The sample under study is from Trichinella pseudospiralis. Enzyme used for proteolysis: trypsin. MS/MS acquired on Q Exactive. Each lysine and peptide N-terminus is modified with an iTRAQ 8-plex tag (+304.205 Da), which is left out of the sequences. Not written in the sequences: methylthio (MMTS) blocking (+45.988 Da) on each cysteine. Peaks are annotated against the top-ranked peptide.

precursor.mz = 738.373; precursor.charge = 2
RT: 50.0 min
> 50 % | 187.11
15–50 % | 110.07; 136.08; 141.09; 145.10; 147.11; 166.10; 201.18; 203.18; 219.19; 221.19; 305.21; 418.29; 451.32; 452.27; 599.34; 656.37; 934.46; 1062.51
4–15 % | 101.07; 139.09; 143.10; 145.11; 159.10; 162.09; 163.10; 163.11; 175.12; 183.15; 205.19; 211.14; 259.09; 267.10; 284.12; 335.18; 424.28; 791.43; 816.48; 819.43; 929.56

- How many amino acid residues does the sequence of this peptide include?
  A total of 10 residues.

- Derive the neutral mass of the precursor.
  With 1.00728 as the proton mass, (m/z − 1.00728) × 2 = 1474.731 Da.

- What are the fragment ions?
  {"187.11": "y2+ +PA", "452.27": "b1+ +F", "599.34": "b2+ +F", "656.37": "b3+ +G", "819.43": "b4+ +Y", "934.46": "b5+ +D", "1062.51": "b6+ +Q", "284.12": "y3-NH3+", "424.28": "a1+", "791.43": "a4+", "101.07": "imm Q", "136.08": "imm Y", "305.21": "cleaved tag"}

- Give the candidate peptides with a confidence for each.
  FFGYDQINPA (prob. 99%)

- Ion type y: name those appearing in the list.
  y2.

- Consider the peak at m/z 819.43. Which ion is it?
  The peak at m/z 819.43 belongs to b4+, i.e. the first 4 residues (FFGY), charge 1+.

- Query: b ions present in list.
  b1, b2, b3, b4, b5 and b6.

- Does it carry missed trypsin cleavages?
  None were missed.